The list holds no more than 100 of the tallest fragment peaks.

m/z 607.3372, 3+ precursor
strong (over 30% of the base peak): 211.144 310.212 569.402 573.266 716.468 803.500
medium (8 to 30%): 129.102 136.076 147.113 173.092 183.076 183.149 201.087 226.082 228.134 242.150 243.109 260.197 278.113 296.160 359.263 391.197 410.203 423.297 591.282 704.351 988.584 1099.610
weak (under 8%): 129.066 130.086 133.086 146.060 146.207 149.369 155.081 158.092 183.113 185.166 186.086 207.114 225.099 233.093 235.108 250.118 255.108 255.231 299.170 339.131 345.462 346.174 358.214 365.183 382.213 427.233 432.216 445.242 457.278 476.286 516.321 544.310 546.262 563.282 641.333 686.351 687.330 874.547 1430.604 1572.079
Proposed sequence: EALNYIQNASFPLVIK
How sure: 60%
Not ruled out: EALNYLQNASFPLVIK, 35%
The I/L forms fit the peaks equally well.
Precursor neutral mass: 1818.990 Da
Fragment annotation (best match): y1-H2O = 129.102; y1-NH3 = 130.086; immonium Y = 136.076; y1 = 147.113; internal NA-CO = 158.092; a2 = 173.092; b2-H2O = 183.076; internal PL-CO = 183.149; internal NA = 186.086; b2 = 201.087; internal SF-CO = 207.114; internal PL = 211.144; internal LN = 228.134; internal SF = 235.108; internal IQ = 242.150; internal QN = 243.109; internal NY-CO = 250.118; y2 = 260.197; internal NY = 278.113; b3-H2O = 296.160; internal ALN = 299.170; internal PLV = 310.212; internal FPL = 358.214; y3 = 359.263; internal LNY = 391.197; b4-H2O = 410.203; internal PLVI = 423.297; internal SFPL = 445.242; internal FPLV = 457.278; a5 = 563.282; y5 = 569.402; b5-H2O = 573.266; b5 = 591.282; b6-H2O = 686.351; b6-NH3 = 687.330; b6 = 704.351; y6 = 716.468; y7 = 803.500; y8 = 874.547; y9 = 988.584; y10-NH3 = 1099.610

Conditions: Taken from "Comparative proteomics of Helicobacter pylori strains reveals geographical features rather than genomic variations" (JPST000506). Conditions of this sample: organism: Helicobacter pylori. Digest: trypsin.